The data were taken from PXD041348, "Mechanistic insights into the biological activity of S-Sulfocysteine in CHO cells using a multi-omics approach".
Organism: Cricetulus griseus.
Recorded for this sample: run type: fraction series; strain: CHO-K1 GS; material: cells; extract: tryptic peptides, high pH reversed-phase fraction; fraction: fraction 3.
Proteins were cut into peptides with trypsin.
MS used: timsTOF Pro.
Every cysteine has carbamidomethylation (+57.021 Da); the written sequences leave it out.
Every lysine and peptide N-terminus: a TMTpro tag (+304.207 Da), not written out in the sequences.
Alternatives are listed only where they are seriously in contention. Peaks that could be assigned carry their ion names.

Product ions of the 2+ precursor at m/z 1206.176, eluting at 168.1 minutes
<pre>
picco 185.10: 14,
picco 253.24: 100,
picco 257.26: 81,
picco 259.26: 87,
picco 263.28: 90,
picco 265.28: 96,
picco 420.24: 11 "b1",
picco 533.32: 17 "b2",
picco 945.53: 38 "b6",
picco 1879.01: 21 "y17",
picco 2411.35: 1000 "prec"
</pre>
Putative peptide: DLPSLDPLPPYVLAEAQLR - 0.60